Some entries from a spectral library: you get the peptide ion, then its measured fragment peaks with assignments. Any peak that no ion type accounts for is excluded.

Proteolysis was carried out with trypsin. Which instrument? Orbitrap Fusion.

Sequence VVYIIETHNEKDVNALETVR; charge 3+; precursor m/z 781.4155
171.149/40% <a2>,
175.119/4% <y1>,
199.145/23% <b2>,
215.139/5% <int(IE-28)>,
243.134/4% <int(IE)>,
249.161/13% <int(YI-28)>,
277.155/8% <int(YI)>,
362.208/28% <b3>,
375.237/5% <y3>,
447.298/8% <a4>,
475.293/12% <b4>,
504.278/8% <y4>,
617.360/8% <y5>,
661.019/5% <y17^3>,
688.399/11% <y6>,
694.358/6% <y12^2>,
715.372/34% <y18^3>,
721.366/5% <b12^2>,
748.393/8% <y19^3>,
754.381/3% <y13-17^2>,
762.892/12% <y13^2>,
775.743/4% <precursor-17^3>,
802.439/16% <y7>,
804.421/4% <y14-18^2>,
813.417/25% <y14^2>,
868.932/9% <y15-18^2>,
877.938/37% <y15^2>,
901.511/8% <y8>,
925.469/3% <y16-18^2>,
925.971/8% <y16-17^2>,
934.479/85% <y16^2>,
991.021/47% <y17^2>,
1016.531/14% <y9>,
1026.532/6% <b18-17^2>,
1064.026/15% <y18-17^2>,
1072.551/100% <y18^2>,
1122.084/5% <y19^2>,
1122.584/9% <y19^2 isotope>,
1144.629/8% <y10>,
1273.670/4% <y11>,
1387.711/8% <y12>
ID confidence: 99%

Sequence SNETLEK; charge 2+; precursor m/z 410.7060
102.055/16% <imm. E>,
129.102/82% <y1-18>,
130.086/53% <y1-17>,
147.113/98% <y1>,
174.087/18% <a2>,
185.056/56% <b2-17>,
202.082/89% <b2>,
258.145/67% <y2-18>,
276.155/65% <y2>,
303.130/14% <a3>,
314.098/18% <b3-17>,
389.240/56% <y3>,
415.146/17% <b4-17>,
490.287/68% <y4>,
601.318/40% <y5-18>,
619.329/100% <y5>,
716.345/33% <y6-17>,
733.372/24% <y6>
ID confidence: 99%

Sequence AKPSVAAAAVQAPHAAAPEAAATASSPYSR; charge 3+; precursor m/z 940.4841
185.092/11% <int(PS)>,
200.138/27% <b2>,
266.150/18% <int(PSV-18)>,
284.160/17% <int(PSV)>,
355.197/28% <int(PSVA)>,
426.236/17% <int(PSVAA)>,
522.273/14% <y4>,
609.297/12% <y5>,
625.367/14% <b7>,
650.361/16% <b14^2>,
721.400/11% <b16^2>,
868.418/23% <y8>,
874.108/28% <y28^3>,
877.922/38% <y18^2>,
913.449/21% <y19^2>,
977.469/25% <y20^2>,
1010.491/13% <y10>,
1027.024/38% <y21^2>,
1062.525/39% <y22^2>,
1065.591/14% <b12>,
1081.528/15% <y11>,
1098.054/32% <y23^2>,
1133.565/40% <y24^2>,
1169.074/60% <y25^2>,
1218.600/14% <y26^2>,
1307.617/100% <y13>,
1310.656/77% <y28^2>,
1378.642/27% <y14>,
1449.682/18% <y15>,
1754.842/20% <y18>
ID confidence: 99%

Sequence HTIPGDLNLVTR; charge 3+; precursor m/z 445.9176
158.092/4% <y1-17>,
173.128/2% <int(VT-28)>,
175.118/22% <y1>,
183.112/5% <int(VT-18)>,
200.139/8% <int(LN-28)>,
201.123/6% <int(VT)>,
221.103/5% <b2-18>,
228.133/11% <int(LN)>,
229.118/2% <int(DL)>,
239.113/38% <b2>,
244.663/3% <y4^2>,
259.138/14% <y2-17>,
270.108/19% <int(PGD)>,
276.166/52% <y2>,
334.187/10% <b3-18>,
352.197/51% <b3>,
357.223/2% <y3-18>,
358.207/4% <y3-17>,
375.234/89% <y3>,
383.193/10% <int(IPGD)>,
481.258/2% <b9^2>,
484.262/2% <y9-17^2>,
488.318/55% <y4>,
497.235/6% <int(PGDLN)>,
506.271/11% <b5>,
585.334/37% <y5-17>,
602.361/72% <y5>,
603.283/16% <b6-18>,
610.315/2% <int(PGDLNL)>,
621.298/100% <b6>,
698.416/9% <y6-17>,
706.388/4% <a7>,
715.443/3% <y6>,
716.370/8% <b7-18>,
734.381/14% <b7>,
813.438/5% <y7-17>,
830.411/7% <b8-18>,
848.423/26% <b8>,
870.462/4% <y8-17>
ID confidence: 99%